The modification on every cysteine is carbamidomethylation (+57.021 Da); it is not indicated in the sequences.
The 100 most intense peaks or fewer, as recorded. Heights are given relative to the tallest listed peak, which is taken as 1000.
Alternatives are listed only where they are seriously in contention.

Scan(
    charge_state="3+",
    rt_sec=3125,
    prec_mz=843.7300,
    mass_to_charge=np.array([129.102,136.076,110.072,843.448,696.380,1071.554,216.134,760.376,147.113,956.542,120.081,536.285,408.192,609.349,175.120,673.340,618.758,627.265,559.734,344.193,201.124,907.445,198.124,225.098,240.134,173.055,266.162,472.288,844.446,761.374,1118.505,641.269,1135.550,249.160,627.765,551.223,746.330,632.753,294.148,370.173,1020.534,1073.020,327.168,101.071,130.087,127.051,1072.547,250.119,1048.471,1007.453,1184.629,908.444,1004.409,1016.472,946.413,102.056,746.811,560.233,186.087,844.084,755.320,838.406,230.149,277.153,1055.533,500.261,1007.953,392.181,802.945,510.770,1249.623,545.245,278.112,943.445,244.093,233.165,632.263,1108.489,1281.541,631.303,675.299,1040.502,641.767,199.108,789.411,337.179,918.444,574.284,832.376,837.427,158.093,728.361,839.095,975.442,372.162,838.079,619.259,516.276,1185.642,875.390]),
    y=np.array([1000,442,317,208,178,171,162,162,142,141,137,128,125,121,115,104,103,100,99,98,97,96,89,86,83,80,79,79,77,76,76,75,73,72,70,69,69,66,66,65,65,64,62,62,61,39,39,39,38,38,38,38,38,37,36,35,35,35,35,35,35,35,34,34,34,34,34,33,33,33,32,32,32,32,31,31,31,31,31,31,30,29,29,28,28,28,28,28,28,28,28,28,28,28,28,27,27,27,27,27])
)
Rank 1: GDSKKDDEENYLDLFSHKNM[Oxidation]K
Conf.: 90%
PTMs: oxidation on M20 | Theoretical neutral mass: 2528.1489 Da | Cleavages seen: 17 of 20
Fragment assignments:
129.102  y1-H2O
136.076  Y immonium
110.072  H immonium
843.448  y7-CH4SO
696.380  y6-CH4SO
1071.554  y9-CH4SO
760.376  y6
147.113  y1
120.081  F immonium
536.285  y4
408.192  y3
609.349  y5-CH4SO
673.340  y5
559.734  b10++
344.193  y3-CH4SO
907.445  y7
173.055  b2
472.288  y4-CH4SO
844.446  y7-CH4SO iso1
761.374  y6 iso1
1118.505  b19++
641.269  b11++
1135.550  y9
551.223  b10-NH3++
746.330  b7
632.753  b11-NH3++
294.148  y2
370.173  b4-H2O
1020.534  y8
130.087  y1-NH3
1007.453  y16++
908.444  y7 iso1
1004.409  b9
102.056  E immonium
746.811  b13-NH3++
560.233  b10++ iso1
755.320  b13++
230.149  y2-CH4SO
500.261  internal FSHK
1007.953  y16++ iso1
392.181  internal YLD
510.770  y8++
632.263  b11-H2O++
1281.541  b11
631.303  b6
641.767  b11++ iso1
337.179  y5++
975.442  y16-CH4SO++
516.276  b5
875.390  b8

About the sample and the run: Sample: Homo sapiens. Experimental condition: material: primary fibroblasts; treatment: untreated control; extract: nuclear protein fraction; method: LC-MS/MS Q Exactive, data-dependent, label-free. Proteins were cut into peptides with trypsin. Fragmentation used: HCD.